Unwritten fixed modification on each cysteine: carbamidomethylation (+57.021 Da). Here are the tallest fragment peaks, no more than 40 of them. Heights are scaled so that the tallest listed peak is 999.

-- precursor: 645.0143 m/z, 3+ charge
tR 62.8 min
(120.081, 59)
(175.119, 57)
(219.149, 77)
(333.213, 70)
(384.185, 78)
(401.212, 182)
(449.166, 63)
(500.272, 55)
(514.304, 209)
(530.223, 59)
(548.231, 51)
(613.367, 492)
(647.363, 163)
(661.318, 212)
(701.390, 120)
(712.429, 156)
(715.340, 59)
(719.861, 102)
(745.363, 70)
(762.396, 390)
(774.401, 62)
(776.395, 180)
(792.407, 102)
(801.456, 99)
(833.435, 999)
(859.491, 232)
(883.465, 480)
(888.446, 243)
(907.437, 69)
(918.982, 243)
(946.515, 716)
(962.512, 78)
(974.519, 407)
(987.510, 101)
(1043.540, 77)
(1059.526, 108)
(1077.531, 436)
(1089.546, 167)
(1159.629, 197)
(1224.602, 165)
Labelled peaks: 333.213 [y3 +SVK] | 647.363 [y6 +NSL] | 762.396 [y7 +D] | 833.435 [y8 +A] | 946.515 [y9 +L] | 1159.629 [y11 +NV] | 548.231 [b5] | 661.318 [b6 +I] | 774.401 [b7 +L] | 888.446 [b8 +N] | 987.510 [b9 +V] | 745.363 [y7-NH3] | 530.223 [b5-H2O] | 219.149 [a2] | 449.166 [int(FADD)] | 120.081 [immonium F]
Interpretation: VFADDILNVLADNSLSVK
Estimated probability: 0.99
Next best: -
Modifications: none; Error: +0.3 ppm; Share of listed intensity explained: 45%; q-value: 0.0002; From protein: Uncharacterized protein (PPAR00522_LOCUS11504, A0A7S0V208); Location: 70-87; Residues the ladder does not order: V1-D5, N13-L15, S16-K18

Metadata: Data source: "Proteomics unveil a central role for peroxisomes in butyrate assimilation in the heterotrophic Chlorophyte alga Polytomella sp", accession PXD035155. The sample originates from Polytomella sp. SAG 198.80. Sample details: strain: SAG 198.80; material: cells; medium: HAP medium with acetate (1 gC/L); time: exponential growth phase. Protein cleavage by trypsin. Spectra were acquired on Q Exactive HF.